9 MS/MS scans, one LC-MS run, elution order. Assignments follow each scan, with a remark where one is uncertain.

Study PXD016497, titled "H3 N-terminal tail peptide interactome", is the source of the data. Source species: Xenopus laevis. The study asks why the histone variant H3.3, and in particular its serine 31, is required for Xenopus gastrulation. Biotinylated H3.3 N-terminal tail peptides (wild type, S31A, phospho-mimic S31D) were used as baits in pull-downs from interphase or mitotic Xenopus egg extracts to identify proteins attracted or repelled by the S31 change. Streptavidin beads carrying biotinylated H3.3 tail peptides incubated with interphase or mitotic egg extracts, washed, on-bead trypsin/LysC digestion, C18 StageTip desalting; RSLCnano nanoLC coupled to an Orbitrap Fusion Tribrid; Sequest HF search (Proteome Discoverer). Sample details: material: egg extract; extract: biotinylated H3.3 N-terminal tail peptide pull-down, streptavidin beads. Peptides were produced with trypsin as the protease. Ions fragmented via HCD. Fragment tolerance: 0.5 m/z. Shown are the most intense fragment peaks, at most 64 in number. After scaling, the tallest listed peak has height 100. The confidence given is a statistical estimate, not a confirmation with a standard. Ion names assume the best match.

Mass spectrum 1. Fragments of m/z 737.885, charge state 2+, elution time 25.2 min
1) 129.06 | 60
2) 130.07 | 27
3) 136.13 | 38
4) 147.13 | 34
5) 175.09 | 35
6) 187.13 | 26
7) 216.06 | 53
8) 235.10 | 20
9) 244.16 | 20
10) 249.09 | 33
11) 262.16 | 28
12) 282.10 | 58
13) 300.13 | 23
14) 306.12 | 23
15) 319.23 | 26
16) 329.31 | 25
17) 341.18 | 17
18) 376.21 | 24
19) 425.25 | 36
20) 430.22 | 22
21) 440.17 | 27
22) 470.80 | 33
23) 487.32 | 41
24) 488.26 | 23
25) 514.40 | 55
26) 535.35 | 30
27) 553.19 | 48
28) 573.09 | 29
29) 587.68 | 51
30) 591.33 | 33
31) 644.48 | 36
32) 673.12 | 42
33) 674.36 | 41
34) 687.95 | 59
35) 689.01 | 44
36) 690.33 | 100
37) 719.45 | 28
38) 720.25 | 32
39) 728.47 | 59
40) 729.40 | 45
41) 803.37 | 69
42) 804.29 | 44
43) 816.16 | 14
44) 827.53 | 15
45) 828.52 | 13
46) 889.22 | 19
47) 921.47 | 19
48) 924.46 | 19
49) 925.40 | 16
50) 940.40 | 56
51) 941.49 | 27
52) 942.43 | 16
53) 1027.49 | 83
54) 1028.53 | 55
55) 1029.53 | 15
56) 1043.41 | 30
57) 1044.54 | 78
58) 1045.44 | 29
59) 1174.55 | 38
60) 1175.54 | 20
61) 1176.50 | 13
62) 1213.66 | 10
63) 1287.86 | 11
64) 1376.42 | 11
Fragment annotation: y5 690.33; y8 1027.49; y6 803.37; p-H2O 2+ 728.47; y11 2+ 687.95; b3-H2O 282.10; y7 940.40; y8 isotope 1028.53; y8 2+ 514.40; y9 2+ 587.68; y4 553.19; y6 isotope 804.29; imm Y 136.13; y9 1174.55; y10 2+ 644.48; y3 425.25; y1 175.09; y7 2+ 470.80; y2 262.16; y7 isotope 941.49; b2 187.13; b3 300.13; b4-NH3 430.22; y9 isotope 1175.54; y2-H2O 244.16; b8 921.47
Rank 1: VSLFSHLHQYSR selected as M+1
Estimated probability: 99%
Mods: none
Matched intensity: 52%
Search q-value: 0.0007

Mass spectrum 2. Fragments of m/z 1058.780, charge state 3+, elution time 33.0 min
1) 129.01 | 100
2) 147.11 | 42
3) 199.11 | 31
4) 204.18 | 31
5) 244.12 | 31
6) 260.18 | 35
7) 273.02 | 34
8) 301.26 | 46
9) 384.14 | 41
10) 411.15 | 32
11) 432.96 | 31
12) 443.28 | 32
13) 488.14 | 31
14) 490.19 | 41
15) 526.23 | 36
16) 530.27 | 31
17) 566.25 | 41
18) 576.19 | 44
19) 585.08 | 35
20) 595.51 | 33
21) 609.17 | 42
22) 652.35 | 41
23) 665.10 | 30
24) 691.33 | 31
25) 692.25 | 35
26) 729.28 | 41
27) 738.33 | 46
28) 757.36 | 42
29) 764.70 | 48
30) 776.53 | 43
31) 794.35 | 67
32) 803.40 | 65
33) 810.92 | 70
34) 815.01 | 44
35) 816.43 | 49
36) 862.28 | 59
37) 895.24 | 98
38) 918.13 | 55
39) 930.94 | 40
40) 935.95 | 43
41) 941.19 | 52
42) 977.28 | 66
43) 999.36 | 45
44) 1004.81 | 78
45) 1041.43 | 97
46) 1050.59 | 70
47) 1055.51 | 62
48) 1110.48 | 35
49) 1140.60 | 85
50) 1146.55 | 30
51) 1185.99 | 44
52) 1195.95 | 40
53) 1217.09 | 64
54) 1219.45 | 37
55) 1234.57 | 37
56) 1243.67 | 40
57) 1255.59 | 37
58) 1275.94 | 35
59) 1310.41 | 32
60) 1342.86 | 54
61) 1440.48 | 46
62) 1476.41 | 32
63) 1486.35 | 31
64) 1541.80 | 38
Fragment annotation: y1-H2O 129.01; y9 895.24; b16 2+ 810.92; y8 794.35; b9 977.28; b8 862.28; y27 2+ 1342.86; y14 1440.48; y1 147.11; b4 490.19; b24 2+ 1219.45; b2 244.12; b6 691.33
Rank 1: KDMDSNGNDGSEANQGIWNASSTGEATSDSK selected as M+1
Estimated probability: 85%
Close rivals: other (prob. 15%)
Mods: none
Matched intensity: 25%
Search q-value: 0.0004
Organism: Xenopus laevis

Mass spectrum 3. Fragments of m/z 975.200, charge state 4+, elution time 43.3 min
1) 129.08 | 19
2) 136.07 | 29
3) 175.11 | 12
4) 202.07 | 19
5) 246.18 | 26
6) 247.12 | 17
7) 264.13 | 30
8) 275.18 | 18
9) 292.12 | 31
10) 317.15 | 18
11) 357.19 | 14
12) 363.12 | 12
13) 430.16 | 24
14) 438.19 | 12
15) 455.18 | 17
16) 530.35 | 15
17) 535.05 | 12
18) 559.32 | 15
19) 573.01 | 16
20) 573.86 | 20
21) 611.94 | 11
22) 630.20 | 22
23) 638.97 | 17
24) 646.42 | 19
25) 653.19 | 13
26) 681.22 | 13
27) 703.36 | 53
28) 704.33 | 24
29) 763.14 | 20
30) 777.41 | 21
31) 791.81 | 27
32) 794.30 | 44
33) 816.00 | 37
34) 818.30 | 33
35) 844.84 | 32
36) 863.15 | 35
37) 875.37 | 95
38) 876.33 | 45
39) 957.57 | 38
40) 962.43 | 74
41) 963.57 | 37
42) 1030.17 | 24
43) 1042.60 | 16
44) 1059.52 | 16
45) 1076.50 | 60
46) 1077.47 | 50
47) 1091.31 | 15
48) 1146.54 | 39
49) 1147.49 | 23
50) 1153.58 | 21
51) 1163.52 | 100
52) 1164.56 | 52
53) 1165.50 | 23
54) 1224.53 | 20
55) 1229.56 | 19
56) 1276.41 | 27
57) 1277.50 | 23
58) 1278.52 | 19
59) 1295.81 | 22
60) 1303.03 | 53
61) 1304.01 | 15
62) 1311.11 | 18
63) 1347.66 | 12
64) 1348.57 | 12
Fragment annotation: y12 1163.52; y9 875.37; y10 962.43; y11 1076.50; y7 703.36; y12 isotope 1164.56; y11 isotope 1077.47; y9 isotope 876.33; b6-NH3 794.30; y10 isotope 963.57; y8 818.30; b2 292.12; a2 264.13; imm Y 136.07; y2 246.18; y4 430.16; y7 isotope 704.33; y24-H2O 2+ 1153.58; y6 646.42; b25 2+ 1311.11; y3 317.15; b2-NH3 275.18; b3 455.18; y13 2+ 638.97; y5 559.32; b5-NH3 681.22; b3-NH3 or y9 2+ 438.19; y14 1347.66; y1 175.11; y14 isotope 1348.57
Rank 1: QYYENLSMGSASNKPHNSPQSAASALSNSGDGSELAAR selected as M+1
Estimated probability: 85%
Close rivals: other (prob. 15%)
Mods: none
Matched intensity: 57%
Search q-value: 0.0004
Organism: Xenopus laevis

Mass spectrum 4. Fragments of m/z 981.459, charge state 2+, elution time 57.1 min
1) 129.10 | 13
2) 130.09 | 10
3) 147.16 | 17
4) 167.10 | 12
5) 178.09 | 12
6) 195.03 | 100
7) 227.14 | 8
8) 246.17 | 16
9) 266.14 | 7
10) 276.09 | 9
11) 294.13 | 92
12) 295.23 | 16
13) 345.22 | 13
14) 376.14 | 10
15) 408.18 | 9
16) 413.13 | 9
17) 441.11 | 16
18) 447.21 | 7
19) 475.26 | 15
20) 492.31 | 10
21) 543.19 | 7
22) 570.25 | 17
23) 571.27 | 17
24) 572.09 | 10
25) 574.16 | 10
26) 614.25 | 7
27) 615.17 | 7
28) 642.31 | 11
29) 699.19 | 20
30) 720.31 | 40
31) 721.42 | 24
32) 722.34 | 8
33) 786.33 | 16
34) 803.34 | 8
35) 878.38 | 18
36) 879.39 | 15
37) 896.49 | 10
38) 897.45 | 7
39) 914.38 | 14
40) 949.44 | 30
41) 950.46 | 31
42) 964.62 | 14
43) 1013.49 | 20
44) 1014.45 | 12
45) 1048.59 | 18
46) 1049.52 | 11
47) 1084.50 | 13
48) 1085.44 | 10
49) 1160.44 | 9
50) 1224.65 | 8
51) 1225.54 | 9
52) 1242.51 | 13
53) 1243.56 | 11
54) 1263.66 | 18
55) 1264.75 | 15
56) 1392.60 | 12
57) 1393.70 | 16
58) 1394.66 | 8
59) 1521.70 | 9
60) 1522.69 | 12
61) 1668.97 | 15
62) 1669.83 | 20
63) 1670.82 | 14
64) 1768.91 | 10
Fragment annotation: y2 294.13; y5 720.31; y5 isotope 721.42; y8 1048.59; y1 147.16; b11 1393.70; b7 914.38; y1-H2O 129.10; b12-H2O 1522.69; y8 isotope 1049.52; b7-H2O 896.49; y2-H2O 276.09; y9-NH3 1160.44; b10-H2O 1224.65; b11 isotope 1394.66
Rank 1: QTKWQLEKAEC(triox)FQM(ox)K
Estimated probability: 40%
Close rivals: HNYRKAGSVM(ox)FEYGMR (prob. 10%); other (prob. 50%)
More than one sequence is compatible with the scan.

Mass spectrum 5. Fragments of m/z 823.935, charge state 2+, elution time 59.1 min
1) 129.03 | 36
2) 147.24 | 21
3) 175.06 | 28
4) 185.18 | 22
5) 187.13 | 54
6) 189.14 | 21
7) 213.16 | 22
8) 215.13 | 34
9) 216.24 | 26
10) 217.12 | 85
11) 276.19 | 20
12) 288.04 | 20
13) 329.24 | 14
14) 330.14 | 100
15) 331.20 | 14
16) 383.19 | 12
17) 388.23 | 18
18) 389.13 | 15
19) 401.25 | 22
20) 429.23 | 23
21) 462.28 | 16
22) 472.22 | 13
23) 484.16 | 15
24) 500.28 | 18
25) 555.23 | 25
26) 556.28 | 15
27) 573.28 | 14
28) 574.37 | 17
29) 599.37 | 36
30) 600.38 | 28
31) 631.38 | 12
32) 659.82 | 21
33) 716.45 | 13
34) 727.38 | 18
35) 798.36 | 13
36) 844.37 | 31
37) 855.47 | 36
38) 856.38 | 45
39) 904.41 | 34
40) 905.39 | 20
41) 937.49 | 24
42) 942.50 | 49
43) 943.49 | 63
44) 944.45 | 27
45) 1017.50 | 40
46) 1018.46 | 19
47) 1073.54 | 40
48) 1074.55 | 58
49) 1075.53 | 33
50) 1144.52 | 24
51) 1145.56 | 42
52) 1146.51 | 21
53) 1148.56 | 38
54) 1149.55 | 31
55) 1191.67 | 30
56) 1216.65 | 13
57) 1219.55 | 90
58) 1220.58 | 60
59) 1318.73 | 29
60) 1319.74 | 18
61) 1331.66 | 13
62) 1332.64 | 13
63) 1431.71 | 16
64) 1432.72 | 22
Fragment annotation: a2 187.13; y9 942.50; y10 1073.54; y5 599.37; y8 855.47; b2 215.13; y1 175.06; b6-H2O 555.23; b12 or y11 1144.52; a3 288.04; y2 276.19; y6 727.38; y14 1431.71; b5-H2O 484.16; b6 573.28; y9 2+ 472.22; y14 2+ 716.45; y7 798.36
Rank 1: TLTDAAMSGAQPLITR selected as M+1
Estimated probability: 99%
Mods: none
Matched intensity: 25%
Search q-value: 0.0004
Organism: Xenopus laevis

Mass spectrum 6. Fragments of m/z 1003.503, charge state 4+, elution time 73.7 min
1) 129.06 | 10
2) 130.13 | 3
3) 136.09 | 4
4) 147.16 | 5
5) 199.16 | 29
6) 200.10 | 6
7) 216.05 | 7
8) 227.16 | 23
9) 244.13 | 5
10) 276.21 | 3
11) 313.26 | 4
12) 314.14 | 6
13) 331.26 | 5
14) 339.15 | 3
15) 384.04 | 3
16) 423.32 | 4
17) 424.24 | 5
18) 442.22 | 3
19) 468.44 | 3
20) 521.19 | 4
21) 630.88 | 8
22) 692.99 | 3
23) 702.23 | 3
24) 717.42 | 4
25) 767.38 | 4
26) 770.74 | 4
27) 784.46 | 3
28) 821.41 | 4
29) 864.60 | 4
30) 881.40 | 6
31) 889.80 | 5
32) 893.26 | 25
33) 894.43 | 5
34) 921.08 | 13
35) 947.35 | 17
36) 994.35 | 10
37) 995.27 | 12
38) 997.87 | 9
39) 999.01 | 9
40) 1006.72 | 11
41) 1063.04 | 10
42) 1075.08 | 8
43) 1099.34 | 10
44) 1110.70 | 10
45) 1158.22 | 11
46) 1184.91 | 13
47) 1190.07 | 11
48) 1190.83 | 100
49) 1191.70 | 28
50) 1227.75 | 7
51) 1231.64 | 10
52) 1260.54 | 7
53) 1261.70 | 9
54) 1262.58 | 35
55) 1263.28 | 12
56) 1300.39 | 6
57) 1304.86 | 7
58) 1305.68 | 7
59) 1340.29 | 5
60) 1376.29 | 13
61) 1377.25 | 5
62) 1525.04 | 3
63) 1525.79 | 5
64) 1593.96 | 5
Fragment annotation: y31 3+ 1190.83; y33 3+ 1262.58; a2 199.16; b2 227.16; y31-H2O 3+ or y31-NH3 3+ 1184.91; y23 2+ or b25 2+ 1376.29; y30 3+ 1158.22; y16 2+ or b27 3+ 1006.72; y8 994.35; y18 2+ 1110.70; y27 3+ 1063.04; y1-H2O 129.06; y20 2+ 1231.64; y17 2+ 1075.08; y7 881.40; b3 314.14; y1 147.16; y27 2+ 1593.96; b4-H2O 424.24; y6 767.38; y3 423.32; b4 442.22; y2 276.21
Rank 1: LLSQPASQHGQLAAFLQ(deam)AHDHLSWLHELNSQEFEK
Estimated probability: 25%
Close rivals: LLSQPASQHGQ(deam)LAAFLQAHDHLSWLHELNSQEFEK (prob. 25%); LLSQPASQHGQLAAFLQAHDHLSWLHELNSQEFEK selected as M+1 (prob. 25%); LLSQPASQ(deam)HGQLAAFLQAHDHLSWLHELNSQEFEK (prob. 15%)
Organism: Xenopus laevis

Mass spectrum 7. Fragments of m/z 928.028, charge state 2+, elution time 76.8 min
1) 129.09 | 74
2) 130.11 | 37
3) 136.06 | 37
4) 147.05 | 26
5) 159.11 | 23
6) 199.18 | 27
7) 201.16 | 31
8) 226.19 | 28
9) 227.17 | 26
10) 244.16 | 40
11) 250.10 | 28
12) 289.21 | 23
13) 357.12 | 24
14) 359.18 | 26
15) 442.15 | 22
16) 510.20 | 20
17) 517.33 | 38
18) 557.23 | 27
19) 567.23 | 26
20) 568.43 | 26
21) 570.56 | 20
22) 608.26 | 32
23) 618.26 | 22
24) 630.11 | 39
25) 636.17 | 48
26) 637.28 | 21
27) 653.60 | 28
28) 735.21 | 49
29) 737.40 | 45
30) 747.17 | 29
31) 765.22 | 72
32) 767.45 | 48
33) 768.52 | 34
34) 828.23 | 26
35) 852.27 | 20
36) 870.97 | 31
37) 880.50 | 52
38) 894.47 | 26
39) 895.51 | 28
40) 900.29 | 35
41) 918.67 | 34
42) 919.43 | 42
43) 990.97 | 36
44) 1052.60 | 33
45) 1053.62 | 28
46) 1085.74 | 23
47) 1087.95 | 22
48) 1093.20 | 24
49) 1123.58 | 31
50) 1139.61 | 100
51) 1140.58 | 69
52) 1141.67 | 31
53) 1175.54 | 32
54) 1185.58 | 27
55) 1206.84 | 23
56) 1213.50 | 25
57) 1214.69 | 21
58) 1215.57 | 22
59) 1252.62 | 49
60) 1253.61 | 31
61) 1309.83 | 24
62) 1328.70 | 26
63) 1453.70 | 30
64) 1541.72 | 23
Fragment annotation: y10 1139.61; y10 isotope 1140.58; y7 880.50; y11 1252.62; y6 767.45; p-NH3 2+ 919.43; y4 517.33; p-H2O 2+ 918.67; y9 1052.60; y11 isotope 1253.61; b2 201.16; y16 2+ 870.97; y13 1453.70; y10 2+ 570.56
Rank 1: LSLSNSISTALHITQLR selected as M+1
Estimated probability: 99%
Mods: none
Matched intensity: 29%
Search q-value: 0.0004
Organism: Xenopus laevis

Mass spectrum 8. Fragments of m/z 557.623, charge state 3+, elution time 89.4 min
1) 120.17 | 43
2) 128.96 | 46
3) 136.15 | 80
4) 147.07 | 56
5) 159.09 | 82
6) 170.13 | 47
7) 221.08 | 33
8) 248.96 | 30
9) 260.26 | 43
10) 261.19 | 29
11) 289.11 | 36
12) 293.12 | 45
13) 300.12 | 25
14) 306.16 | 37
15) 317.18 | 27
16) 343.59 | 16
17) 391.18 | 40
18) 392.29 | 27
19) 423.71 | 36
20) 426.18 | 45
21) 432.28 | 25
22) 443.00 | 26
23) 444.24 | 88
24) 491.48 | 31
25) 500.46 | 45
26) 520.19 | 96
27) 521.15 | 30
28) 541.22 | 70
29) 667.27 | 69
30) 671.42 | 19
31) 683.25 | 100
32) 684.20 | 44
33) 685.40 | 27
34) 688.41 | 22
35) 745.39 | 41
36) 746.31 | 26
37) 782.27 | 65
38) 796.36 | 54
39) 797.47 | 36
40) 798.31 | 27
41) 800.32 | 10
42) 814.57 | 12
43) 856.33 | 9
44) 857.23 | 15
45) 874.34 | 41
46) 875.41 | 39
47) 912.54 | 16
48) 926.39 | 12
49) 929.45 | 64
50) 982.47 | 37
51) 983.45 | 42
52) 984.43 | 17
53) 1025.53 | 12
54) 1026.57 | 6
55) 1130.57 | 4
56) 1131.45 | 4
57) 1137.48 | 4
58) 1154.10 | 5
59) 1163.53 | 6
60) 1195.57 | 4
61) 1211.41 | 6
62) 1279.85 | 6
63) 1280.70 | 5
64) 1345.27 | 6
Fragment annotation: y5 683.25; y4 520.19; b4 444.24; imm Y 136.15; b5 541.22; y1 147.07; y6 796.36; y1-H2O 128.96; b4-H2O 426.18; y5 isotope 684.20; y2 260.26; imm F 120.17; b8 874.34; b7 745.39; y3 391.18; y8 982.47; y6 isotope 797.47; y8 2+ 491.48; y4 isotope 521.15; b7 isotope 746.31; b6 688.41; b8-H2O 856.33
Rank 1: KDLSPFGELYEMLK selected as M+1
Estimated probability: 99%
Mods: none
Matched intensity: 50%
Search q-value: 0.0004

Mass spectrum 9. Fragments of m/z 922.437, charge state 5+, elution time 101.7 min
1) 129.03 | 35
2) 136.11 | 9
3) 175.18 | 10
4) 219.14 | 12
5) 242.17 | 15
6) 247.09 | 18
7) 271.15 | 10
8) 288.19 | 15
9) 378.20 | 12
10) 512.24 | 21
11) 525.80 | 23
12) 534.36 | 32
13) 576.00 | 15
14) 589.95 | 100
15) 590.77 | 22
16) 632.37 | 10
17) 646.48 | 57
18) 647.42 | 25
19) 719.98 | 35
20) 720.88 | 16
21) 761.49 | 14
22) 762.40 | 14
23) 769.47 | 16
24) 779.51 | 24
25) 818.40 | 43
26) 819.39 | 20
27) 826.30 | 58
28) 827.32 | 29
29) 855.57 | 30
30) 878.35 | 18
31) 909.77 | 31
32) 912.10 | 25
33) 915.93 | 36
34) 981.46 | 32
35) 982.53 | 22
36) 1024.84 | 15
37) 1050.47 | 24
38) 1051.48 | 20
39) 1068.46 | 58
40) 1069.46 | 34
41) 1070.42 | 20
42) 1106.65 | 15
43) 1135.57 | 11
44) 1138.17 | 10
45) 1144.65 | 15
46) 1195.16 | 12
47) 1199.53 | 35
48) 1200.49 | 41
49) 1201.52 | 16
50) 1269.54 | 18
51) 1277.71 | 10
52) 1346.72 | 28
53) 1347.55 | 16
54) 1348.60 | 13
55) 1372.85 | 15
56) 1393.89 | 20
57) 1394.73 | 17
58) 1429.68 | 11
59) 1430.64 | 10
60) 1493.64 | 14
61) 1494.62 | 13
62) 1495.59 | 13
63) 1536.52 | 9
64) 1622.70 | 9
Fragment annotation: b9 2+ 589.95; y9 1068.46; b6 826.30; b10 2+ 646.48; y7 818.40; b20 2+ 1200.49; y10 1199.53; b11 2+ 719.98; y9 isotope 1069.46; y8 981.46; b6 isotope 827.32; y11 1346.72; b8 1050.47; b8 2+ 525.80; y8 isotope 982.53; y7 isotope 819.39; y23 2+ 1393.89; b12 2+ 769.47; y11 isotope 1347.55; y2 288.19; b23 2+ 1372.85; y6 761.49; y12 1493.64; y12 isotope 1494.62; y1 175.18; y2-NH3 271.15; imm Y 136.11; y13 1622.70
Rank 1: MYRYPDSHQLFVGNLPHDIDESELKEFFMSYGNVMELR selected as M+1
Estimated probability: 50%
Close rivals: MYRYPDSHQLFVGN(deam)LPHDIDESELKEFFMSYGNVMELR (prob. 45%)
A deamidated peptide is hard to tell from a heavier isotope of the unmodified one.